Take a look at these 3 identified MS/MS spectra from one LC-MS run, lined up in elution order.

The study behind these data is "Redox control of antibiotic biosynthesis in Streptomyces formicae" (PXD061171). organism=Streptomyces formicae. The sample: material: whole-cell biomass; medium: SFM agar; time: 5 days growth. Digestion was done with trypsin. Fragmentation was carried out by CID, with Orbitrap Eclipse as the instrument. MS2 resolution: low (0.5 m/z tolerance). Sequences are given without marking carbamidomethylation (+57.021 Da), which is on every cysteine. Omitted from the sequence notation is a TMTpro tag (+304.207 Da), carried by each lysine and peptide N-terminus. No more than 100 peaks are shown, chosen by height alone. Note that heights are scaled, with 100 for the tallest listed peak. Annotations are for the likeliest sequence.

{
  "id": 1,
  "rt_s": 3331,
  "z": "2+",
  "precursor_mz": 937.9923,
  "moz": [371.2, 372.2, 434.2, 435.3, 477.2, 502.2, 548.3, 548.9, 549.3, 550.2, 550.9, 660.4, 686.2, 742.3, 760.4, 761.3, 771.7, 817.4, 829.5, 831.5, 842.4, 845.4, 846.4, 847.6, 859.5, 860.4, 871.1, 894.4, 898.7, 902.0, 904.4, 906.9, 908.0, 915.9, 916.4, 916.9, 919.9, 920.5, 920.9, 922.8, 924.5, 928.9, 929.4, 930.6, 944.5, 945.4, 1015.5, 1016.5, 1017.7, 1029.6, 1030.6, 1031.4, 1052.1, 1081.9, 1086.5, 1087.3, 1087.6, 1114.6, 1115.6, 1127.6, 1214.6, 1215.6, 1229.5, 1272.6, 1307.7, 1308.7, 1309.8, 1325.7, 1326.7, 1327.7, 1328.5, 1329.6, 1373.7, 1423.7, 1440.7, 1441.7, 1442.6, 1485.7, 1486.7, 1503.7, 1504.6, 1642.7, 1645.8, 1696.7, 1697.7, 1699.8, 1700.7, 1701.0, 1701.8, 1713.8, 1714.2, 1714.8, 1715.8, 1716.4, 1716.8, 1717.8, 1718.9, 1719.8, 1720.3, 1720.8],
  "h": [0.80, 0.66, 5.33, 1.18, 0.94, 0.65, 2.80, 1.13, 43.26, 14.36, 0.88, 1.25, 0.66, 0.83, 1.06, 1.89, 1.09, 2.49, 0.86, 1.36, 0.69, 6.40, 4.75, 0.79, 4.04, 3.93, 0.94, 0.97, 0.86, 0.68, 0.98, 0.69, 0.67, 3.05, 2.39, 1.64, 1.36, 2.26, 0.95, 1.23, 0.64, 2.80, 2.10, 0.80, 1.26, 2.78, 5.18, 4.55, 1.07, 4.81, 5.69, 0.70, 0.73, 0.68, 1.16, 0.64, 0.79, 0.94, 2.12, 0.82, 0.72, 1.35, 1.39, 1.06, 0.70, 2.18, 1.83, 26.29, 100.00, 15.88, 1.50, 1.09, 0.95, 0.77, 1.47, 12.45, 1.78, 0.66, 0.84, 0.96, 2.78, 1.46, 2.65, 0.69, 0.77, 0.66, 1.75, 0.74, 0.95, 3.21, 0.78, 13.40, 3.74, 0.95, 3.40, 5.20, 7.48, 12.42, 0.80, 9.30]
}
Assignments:
434.2  b1
435.3  b1 isotope
549.3  b2
550.2  b2 isotope
859.5  b5
945.4  y9
1029.6  b7
1115.6  y11
1308.7  y13-H2O
1309.8  y13-H2O isotope
1326.7  y13
1327.7  y13 isotope
1441.7  y14
1442.6  y14 isotope
1504.6  b12
Best match: EDPNVAVGQ[+0.9840]GTMPVR
Estimated probability: 0.90
Monoisotopic mass: 1873.9529 Da; Precursor neutral mass: 1873.970 Da

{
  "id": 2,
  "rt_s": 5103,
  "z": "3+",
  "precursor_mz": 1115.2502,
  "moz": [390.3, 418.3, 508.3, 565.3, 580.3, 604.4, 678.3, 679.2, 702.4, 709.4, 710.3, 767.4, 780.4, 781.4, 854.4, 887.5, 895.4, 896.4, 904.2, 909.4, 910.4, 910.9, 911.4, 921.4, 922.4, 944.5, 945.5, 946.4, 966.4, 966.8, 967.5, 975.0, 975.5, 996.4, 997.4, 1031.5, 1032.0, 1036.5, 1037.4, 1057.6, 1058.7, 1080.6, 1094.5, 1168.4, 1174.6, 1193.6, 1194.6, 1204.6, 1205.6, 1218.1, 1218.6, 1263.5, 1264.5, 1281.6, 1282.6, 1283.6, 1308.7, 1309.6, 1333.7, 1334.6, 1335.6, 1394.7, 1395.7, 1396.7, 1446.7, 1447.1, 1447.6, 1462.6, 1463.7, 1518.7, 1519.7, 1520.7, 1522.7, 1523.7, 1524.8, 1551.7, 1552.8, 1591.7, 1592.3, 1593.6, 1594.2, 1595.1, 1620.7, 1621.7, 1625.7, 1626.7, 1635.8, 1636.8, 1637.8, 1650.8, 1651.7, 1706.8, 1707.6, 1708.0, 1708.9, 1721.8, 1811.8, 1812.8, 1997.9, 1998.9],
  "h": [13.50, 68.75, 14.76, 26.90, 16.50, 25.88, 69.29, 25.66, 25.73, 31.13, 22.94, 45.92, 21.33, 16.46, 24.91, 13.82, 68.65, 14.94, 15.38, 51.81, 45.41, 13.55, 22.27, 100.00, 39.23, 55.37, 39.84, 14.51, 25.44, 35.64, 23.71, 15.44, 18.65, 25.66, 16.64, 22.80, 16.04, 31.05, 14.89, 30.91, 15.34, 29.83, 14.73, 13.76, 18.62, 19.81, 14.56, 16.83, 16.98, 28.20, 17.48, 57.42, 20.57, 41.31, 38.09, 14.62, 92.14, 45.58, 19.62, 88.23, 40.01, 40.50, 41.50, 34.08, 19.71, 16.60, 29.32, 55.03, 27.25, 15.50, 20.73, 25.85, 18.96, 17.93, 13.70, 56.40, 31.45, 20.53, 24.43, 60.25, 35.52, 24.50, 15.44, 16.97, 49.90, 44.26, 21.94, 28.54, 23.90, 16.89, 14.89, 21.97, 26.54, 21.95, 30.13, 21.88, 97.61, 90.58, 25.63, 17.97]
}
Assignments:
565.3  y2
580.3  b3
702.4  y3
709.4  b4
780.4  b5
854.4  y14++
887.5  y5
909.4  b6
910.9  y15++
921.4  y24+++
944.5  y6
945.5  y6 isotope
975.0  y16++
996.4  b7
997.4  b7 isotope
1031.5  y17++
1057.6  y7
1058.7  y7 isotope
1168.4  b9
1204.6  y8
1263.5  b10-H2O
1264.5  b10-H2O isotope
1281.6  b10 or y22++
1333.7  y9
1394.7  b11
1395.7  b11 isotope
1446.7  b26++
1518.7  y12
1522.7  b12
1523.7  b12 isotope
1635.8  b13
1706.8  y14
1707.6  y14 isotope
Best match: GFAEAESDGIIQISTGGAEFLGGQHNK isolated at M+2
Estimated probability: 0.90
Also possible: GFAEAESDGIIQ[+0.9840]ISTGGAEFLGGQHNK isolated at M+1, probability 0.05
Monoisotopic mass: 3340.7185 Da; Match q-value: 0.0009; Precursor neutral mass: 3342.729 Da (M+2 peak)

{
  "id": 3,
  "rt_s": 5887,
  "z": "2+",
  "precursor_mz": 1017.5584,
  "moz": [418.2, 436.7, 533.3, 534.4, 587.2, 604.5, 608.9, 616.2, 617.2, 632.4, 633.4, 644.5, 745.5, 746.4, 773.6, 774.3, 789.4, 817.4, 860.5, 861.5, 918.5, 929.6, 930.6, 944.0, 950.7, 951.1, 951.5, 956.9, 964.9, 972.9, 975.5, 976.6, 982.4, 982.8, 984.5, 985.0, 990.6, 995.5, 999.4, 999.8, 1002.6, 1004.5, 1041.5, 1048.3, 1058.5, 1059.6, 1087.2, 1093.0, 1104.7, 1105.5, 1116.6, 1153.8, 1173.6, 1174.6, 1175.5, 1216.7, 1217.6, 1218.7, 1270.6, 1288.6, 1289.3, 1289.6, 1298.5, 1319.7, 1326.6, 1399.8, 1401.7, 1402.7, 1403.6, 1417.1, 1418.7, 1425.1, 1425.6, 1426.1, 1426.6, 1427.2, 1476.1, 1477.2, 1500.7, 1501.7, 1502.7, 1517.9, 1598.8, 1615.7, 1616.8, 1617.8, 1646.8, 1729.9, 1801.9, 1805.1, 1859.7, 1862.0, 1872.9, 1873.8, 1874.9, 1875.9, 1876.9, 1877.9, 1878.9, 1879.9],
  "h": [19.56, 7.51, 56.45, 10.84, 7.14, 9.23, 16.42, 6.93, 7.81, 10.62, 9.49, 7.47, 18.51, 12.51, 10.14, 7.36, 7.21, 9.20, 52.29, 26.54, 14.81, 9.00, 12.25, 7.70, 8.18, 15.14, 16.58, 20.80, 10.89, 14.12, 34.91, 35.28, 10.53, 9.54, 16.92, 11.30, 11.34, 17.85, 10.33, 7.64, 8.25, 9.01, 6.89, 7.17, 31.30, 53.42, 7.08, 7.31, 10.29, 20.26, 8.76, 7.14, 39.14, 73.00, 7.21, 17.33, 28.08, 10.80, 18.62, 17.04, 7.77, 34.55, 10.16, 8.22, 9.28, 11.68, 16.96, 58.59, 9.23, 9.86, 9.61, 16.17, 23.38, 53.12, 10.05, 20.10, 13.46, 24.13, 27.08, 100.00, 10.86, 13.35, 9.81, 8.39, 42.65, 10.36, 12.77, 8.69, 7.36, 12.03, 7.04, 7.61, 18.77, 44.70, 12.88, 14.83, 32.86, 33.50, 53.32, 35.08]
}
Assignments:
418.2  b1
533.3  b2
534.4  b2 isotope
587.2  y10++
604.5  a3
616.2  y5
632.4  b3
745.5  b4
860.5  b5
861.5  b5 isotope
929.6  y8
975.5  b6
1041.5  y9-NH3
1058.5  y9
1104.7  b7
1173.6  y10
1217.6  b8
1218.7  b8 isotope
1270.6  y11-H2O
1288.6  y11
1399.8  b10-H2O
1401.7  y12
1500.7  y13
1598.8  y14-NH3
1615.7  y14
Best match: LDVLDDELTVVENVR isolated at M+1
Estimated probability: 0.95
Monoisotopic mass: 2032.1013 Da; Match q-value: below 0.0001; Precursor neutral mass: 2033.102 Da (M+1 peak)